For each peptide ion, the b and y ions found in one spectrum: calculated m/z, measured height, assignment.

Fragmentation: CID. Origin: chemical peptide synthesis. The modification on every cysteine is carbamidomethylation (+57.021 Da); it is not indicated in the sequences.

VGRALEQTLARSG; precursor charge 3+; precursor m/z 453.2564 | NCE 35
157.097 3 b2
157.103 3 b3(2+)
163.071 1 y2
249.163 1 b5(2+)
252.150 9 y5(2+)
302.674 9 y6(2+)
313.685 12 b6(2+)
319.172 10 y3
366.704 8 y7(2+)
377.714 43 b7(2+)
384.235 2 b4
390.210 100 y4
428.238 52 b8(2+)
431.225 7 y8(2+)
484.780 25 b9(2+)
487.767 1 y9(2+)
497.319 8 b5
503.294 59 y5
520.298 4 b10(2+)
523.285 4 y10(2+)
598.349 12 b11(2+)
601.336 2 y11(2+)
604.341 40 y6
626.362 17 b6
629.847 4 y12(2+)
641.865 2 b12(2+)
732.400 4 y7
754.421 9 b7
855.468 7 b8
861.442 1 y8

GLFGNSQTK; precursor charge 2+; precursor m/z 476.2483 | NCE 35
147.113 2 y1
171.113 8 b2
232.129 1 y4(2+)
248.160 4 y2
289.151 1 y5(2+)
318.181 10 b3
375.203 3 b4
376.219 3 y3
391.196 100 y7(2+)
447.738 1 y8(2+)
463.251 5 y4
489.246 2 b5
576.278 1 b6
577.294 8 y5
634.315 33 y6
704.336 1 b7
781.384 39 y7
805.384 3 b8

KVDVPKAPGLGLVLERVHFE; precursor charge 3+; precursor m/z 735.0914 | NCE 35
228.171 1 b2
266.132 1 y4(2+)
270.163 1 b5(2+)
295.129 8 y2
334.211 1 b6(2+)
343.198 4 b3
344.182 3 y5(2+)
408.704 1 y6(2+)
418.255 1 b8(2+)
432.188 7 y3
442.266 15 b4
465.246 2 y7(2+)
503.308 2 b10(2+)
514.780 4 y8(2+)
531.256 3 y4
539.319 2 b5
571.322 3 y9(2+)
588.361 17 b12(2+)
599.833 4 y10(2+)
637.895 20 b13(2+)
656.375 2 y11(2+)
667.414 3 b6
684.885 2 y12(2+)
687.357 9 y5
694.437 5 b14(2+)
733.412 1 y13(2+)
738.451 1 b7
758.958 2 b15(2+)
768.930 10 y14(2+)
816.400 15 y6
835.504 2 b8
837.009 5 b16(2+)
881.504 100 y16(2+)
886.543 35 b17(2+)
892.525 1 b9
929.484 26 y7
931.038 24 y17(2+)
955.073 57 b18(2+)
988.552 27 y18(2+)
1005.609 2 b10
1028.552 19 y8
1028.607 19 b19(2+)
1038.086 8 y19(2+)
1062.631 1 b11
1141.636 3 y9
1175.715 2 b12
1198.658 4 y10
1274.783 1 b13
1311.742 1 y11
1368.763 1 y12
1387.867 1 b14
1465.816 4 y13
1516.910 1 b15
1536.853 1 y14
1664.948 1 y15

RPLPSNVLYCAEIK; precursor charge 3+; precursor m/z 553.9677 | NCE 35
184.126 1 b3(2+)
195.123 1 y3(2+)
230.642 1 y4(2+)
254.161 3 b2
260.197 4 y2
276.169 1 b5(2+)
310.657 2 y5(2+)
333.190 3 b6(2+)
367.245 2 b3
382.724 67 b7(2+)
389.239 5 y3
392.189 18 y6(2+)
439.266 100 b8(2+)
448.731 30 y7(2+)
460.277 7 y4
498.265 6 y8(2+)
520.798 37 b9(2+)
598.803 1 y10(2+)
600.813 9 b10(2+)
620.307 24 y5
636.332 9 b11(2+)
647.329 2 y11(2+)
665.373 22 b6
700.853 17 b12(2+)
703.871 2 y12(2+)
752.397 1 y13(2+)
757.395 32 b13(2+)
764.441 47 b7
783.371 87 y6
877.525 11 b8
896.455 34 y7
995.523 1 y8
1040.589 1 b9
1109.566 1 y9
1200.619 1 b10
1271.656 1 b11
1400.699 1 b12

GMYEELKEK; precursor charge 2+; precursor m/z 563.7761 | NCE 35
189.069 4 b2
259.171 1 y4(2+)
276.155 8 y2
352.133 5 b3
388.213 1 y6(2+)
404.250 10 y3
426.202 1 b7(2+)
469.745 100 y7(2+)
481.175 4 b4
490.723 1 b8(2+)
517.334 20 y4
535.265 15 y8(2+)
610.218 5 b5
646.377 35 y5
723.302 8 b6
775.420 48 y6
851.397 2 b7
938.483 55 y7
980.439 18 b8
1069.523 1 y8

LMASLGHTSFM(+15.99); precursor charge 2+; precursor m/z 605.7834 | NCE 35
245.132 39 b2
313.122 24 y2
316.169 15 b3
348.145 2 y6(2+)
400.154 5 y3
403.201 9 b4
404.687 6 y7(2+)
406.210 2 b8(2+)
448.203 4 y8(2+)
483.721 41 y9(2+)
501.201 18 y4
516.285 23 b5
523.260 35 b10(2+)
549.241 33 y10(2+)
573.307 100 b6
638.260 8 y5
695.282 83 y6
710.365 12 b7
808.366 26 y7
811.413 9 b8
895.398 50 y8
898.445 29 b9
966.435 99 y9
1045.514 56 b10
1097.475 6 y10

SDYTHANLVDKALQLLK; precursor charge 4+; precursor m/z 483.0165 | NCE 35
147.113 1 y1
187.144 1 y3(2+)
203.066 6 b2
251.173 1 y4(2+)
260.197 1 y2
302.622 1 b5(2+)
307.715 1 y5(2+)
310.199 1 y8(3+)
338.140 1 b6(2+)
343.222 1 y9(3+)
343.234 1 y6(2+)
366.130 1 b3
373.281 1 y3
380.917 1 y10(3+)
395.162 1 b7(2+)
407.281 2 y7(2+)
415.535 1 b11(3+)
418.931 1 y11(3+)
439.214 1 b12(3+)
442.610 1 y12(3+)
451.704 1 b8(2+)
464.795 17 y8(2+)
467.177 2 b4
476.909 1 b13(3+)
488.296 4 y13(3+)
501.238 1 b9(2+)
501.340 1 y4
514.329 6 y9(2+)
519.595 1 b14(3+)
521.979 15 y14(3+)
557.290 1 b15(3+)
558.751 1 b10(2+)
570.871 7 y10(2+)
576.333 100 y15(3+)
604.236 1 b5
614.676 16 y16(3+)
627.893 1 y11(2+)
658.318 1 b12(2+)
663.411 2 y12(2+)
675.273 1 b6
685.461 1 y6
714.859 1 b13(2+)
731.941 2 y13(2+)
778.889 1 b14(2+)
782.464 1 y14(2+)
789.316 1 b7
813.556 1 y7
835.431 1 b15(2+)
863.996 1 y15(2+)
891.973 1 b16(2+)
902.400 1 b8
928.583 1 y8
1001.469 1 b9
1027.651 1 y9
1116.496 1 b10
1140.735 1 y10

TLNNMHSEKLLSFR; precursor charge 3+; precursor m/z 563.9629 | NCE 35
175.119 5 y1
205.113 1 y3(2+)
215.139 50 b2
261.655 2 y4(2+)
318.197 5 y5(2+)
322.187 9 y2
329.182 5 b3
356.166 1 b6(2+)
382.245 14 y6(2+)
409.219 65 y3
443.225 10 b4
446.766 6 y7(2+)
464.203 5 b8(2+)
490.282 79 y8(2+)
522.303 100 y4
528.251 33 b9(2+)
558.812 1 y9(2+)
574.265 6 b5
584.793 52 b10(2+)
624.332 66 y10(2+)
635.388 71 y5
641.335 19 b11(2+)
681.353 90 y11(2+)
684.851 7 b12(2+)
711.324 17 b6
758.385 7 b13(2+)
763.482 14 y6
794.917 53 y13(2+)
798.356 6 b7
892.525 10 y7
927.399 16 b8
979.557 14 y8
1055.494 6 b9
1116.616 6 y9
1168.578 1 b10
1247.656 1 y10

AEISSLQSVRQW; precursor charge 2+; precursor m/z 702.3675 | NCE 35
201.087 1 b2
205.097 1 y1
314.171 5 b3
333.156 12 y2
401.203 5 b4
402.212 1 y6(2+)
458.754 1 y7(2+)
488.235 4 b5
489.257 100 y3
502.270 1 y8(2+)
536.293 7 b10(2+)
545.786 2 y9(2+)
588.325 18 y4
600.323 29 b11(2+)
601.319 17 b6
602.328 26 y10(2+)
666.849 1 y11(2+)
675.357 46 y5
729.378 16 b7
803.416 37 y6
816.410 8 b8
915.478 24 b9
916.500 18 y7
1003.532 11 y8
1071.579 52 b10
1090.564 17 y9
1199.638 18 b11
1203.648 2 y10

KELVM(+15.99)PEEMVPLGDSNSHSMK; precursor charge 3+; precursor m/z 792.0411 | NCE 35
258.145 1 b2
278.153 1 y2
295.142 1 y5(2+)
309.170 1 b5(2+)
352.163 1 y6(2+)
365.185 2 y3
371.229 1 b3
395.679 4 y7(2+)
422.218 1 b7(2+)
453.193 1 y8(2+)
470.297 6 b4
481.703 3 y9(2+)
486.739 7 b8(2+)
502.244 4 y4
538.245 6 y10(2+)
552.259 9 b9(2+)
586.772 100 y11(2+)
589.276 5 y5
601.793 8 b10(2+)
617.333 9 b5
636.306 9 y12(2+)
650.320 8 b11(2+)
701.826 11 y13(2+)
703.319 6 y6
706.862 9 b12(2+)
714.385 8 b6
735.373 17 b13(2+)
766.348 15 y14(2+)
792.886 1 b14(2+)
836.402 3 b15(2+)
843.428 4 b7
879.395 15 y16(2+)
905.378 7 y8
936.940 4 b17(2+)
952.913 23 y17(2+)
962.400 21 y9
972.471 11 b8
1002.447 7 y18(2+)
1005.469 6 b18(2+)
1048.985 5 b19(2+)
1058.989 7 y19(2+)
1075.484 10 y10
1103.511 20 b9
1123.510 11 y20(2+)
1172.536 55 y11
1202.580 40 b10
1271.605 2 y12
1299.632 1 b11
1402.645 1 y13
1412.716 1 b12
1469.738 1 b13
1531.688 1 y14
1584.765 1 b14
1757.783 1 y16

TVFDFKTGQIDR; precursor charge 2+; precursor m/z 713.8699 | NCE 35
201.123 1 b2
290.146 3 y2
345.182 1 y6(2+)
348.192 1 b3
403.230 3 y3
409.230 2 y7(2+)
420.219 1 b7(2+)
463.219 9 b4
482.764 25 y8(2+)
512.759 1 b9(2+)
531.289 4 y4
540.278 7 y9(2+)
569.301 1 b10(2+)
588.310 31 y5
610.287 4 b5
613.812 100 y10(2+)
626.814 1 b11(2+)
663.346 6 y11(2+)
689.358 62 y6
738.382 2 b6
817.453 29 y7
839.430 9 b7
896.451 1 b8
964.521 34 y8
1024.510 2 b9
1079.548 13 y9
1137.594 12 b10
1226.616 17 y10
1252.621 9 b11
1325.685 1 y11